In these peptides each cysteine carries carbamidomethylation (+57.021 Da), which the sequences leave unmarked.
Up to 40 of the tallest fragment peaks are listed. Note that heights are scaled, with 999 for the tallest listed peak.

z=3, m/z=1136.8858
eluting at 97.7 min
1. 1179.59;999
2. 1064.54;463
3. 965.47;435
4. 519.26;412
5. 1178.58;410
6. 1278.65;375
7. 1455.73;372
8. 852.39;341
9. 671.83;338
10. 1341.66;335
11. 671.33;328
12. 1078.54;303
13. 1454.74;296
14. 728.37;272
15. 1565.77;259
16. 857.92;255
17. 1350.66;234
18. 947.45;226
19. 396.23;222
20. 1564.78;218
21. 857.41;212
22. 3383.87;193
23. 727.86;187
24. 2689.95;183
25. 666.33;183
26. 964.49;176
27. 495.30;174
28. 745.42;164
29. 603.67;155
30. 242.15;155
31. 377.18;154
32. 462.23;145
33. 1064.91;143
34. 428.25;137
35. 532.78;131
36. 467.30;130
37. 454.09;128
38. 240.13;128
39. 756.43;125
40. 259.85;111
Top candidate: HLDQEQTIVNYIQMMSGAAVTNANLFGWEK 99%
Mods: none
Molecular formula: C150H230N40O47S2
Calculated mass: 3407.6278 Da
Error: +2.3 ppm
Explained intensity: 80%
Order taken from the database: H1-T7, Q13-M14, S16-A19, A23-L25, W28-K30
Marked peaks: 462.23 [y3], 519.26 [y4], 666.33 [y5], 964.49 [y8], 1078.54 [y9], 1179.59 [y10], 1278.65 [y11], 1564.78 [y15], 852.39 [b7], 965.47 [b8], 1064.54 [b9], 532.78 [b9 2+], 1178.58 [b10], 1341.66 [b11], 671.33 [b11 2+], 1454.74 [b12], 727.86 [b12 2+], 857.41 [b14 2+], 947.45 [b8-H2O], 1565.77 [b13-NH3], 242.15 [IQ internal], 377.18 [VNY internal], 428.25 [TIVN internal], 671.83 [b11 2+ isotope], 728.37 [b12 2+ isotope], 857.92 [b14 2+ isotope], 1455.73 [b12 isotope]

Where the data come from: enzyme=trypsin. The spectra were recorded with HCD fragmentation.